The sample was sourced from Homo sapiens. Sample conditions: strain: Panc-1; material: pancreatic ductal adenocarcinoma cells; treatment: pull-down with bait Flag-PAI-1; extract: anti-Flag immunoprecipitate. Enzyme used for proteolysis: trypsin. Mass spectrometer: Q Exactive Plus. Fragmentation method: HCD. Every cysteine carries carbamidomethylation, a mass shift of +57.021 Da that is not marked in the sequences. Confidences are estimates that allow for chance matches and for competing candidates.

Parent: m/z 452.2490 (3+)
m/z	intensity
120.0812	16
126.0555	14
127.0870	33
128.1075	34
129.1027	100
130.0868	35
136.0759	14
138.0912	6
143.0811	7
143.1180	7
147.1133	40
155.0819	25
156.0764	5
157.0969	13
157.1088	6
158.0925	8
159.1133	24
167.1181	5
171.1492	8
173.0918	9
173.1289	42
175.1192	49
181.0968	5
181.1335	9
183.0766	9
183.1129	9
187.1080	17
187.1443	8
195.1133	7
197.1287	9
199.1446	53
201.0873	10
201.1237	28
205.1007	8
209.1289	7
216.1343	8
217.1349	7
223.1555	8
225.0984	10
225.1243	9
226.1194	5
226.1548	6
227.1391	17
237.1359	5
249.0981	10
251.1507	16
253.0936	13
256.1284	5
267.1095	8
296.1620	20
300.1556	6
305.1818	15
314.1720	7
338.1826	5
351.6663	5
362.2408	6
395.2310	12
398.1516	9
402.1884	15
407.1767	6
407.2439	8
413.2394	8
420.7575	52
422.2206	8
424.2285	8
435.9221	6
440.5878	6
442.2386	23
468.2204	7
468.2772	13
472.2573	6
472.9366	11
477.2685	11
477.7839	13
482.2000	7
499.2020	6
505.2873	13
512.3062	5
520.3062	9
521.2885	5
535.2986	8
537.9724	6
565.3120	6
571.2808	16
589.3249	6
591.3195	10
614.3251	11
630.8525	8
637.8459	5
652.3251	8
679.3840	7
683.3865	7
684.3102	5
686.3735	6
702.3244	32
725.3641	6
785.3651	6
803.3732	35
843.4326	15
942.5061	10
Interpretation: (+26)-LSSVVTQHDSKK
Chance of being right: 0.80
Neutral mass: 1353.725 Da
Assignments: [(129.1027, "y1-H2O"), (199.1446, "a2"), (147.1133, "y1"), (130.0868, "y1-NH3"), (296.1620, "b3-H2O"), (227.1391, "b2"), (843.4326, "y7"), (395.2310, "b4-H2O"), (477.2685, "y4"), (614.3251, "y5"), (942.5061, "y8"), (422.2206, "y7^2"), (413.2394, "b4"), (314.1720, "b3"), (482.2000, "internal TQHD"), (468.2204, "internal HDSK"), (209.1289, "b2-H2O"), (362.2408, "y3"), (725.3641, "y6-NH3"), (521.2885, "y9^2"), (512.3062, "b5")]